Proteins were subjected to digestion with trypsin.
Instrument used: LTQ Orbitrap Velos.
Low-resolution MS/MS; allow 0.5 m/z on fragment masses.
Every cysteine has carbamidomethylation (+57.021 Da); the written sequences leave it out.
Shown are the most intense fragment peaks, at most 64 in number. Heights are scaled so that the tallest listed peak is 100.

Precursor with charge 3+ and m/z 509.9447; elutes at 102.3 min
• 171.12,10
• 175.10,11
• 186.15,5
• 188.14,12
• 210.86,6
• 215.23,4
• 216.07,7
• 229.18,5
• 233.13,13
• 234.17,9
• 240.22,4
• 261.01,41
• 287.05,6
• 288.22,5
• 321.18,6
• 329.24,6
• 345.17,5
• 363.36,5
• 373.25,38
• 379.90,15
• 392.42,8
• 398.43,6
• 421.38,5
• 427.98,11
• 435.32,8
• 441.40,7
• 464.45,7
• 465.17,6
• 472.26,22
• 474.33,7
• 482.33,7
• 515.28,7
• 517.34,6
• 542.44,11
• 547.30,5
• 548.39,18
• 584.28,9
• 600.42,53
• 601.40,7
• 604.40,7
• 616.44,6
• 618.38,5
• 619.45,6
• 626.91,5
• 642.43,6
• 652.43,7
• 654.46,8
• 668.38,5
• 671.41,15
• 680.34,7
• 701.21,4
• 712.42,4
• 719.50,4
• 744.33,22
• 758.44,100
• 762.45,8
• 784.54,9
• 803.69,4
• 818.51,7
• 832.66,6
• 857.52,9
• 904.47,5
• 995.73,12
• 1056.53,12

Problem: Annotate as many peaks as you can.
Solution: 175.10 is y1; 373.25 is y3; 472.26 is y4; 671.41 is y6; 784.54 is y7; 216.07 is b2; 329.24 is b3; 515.28 is b5; 616.44 is b6; 744.33 is b7; 857.52 is b8; 1056.53 is b10; 626.91 is b12(2+); 654.46 is y6-17; 668.38 is b13-18(2+); 188.14 is a2; 600.42 is y5 or y11(2+)

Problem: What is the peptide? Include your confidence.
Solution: SQLDATQLAQVPTR
Est. probability: 99%
Also possible: nothing close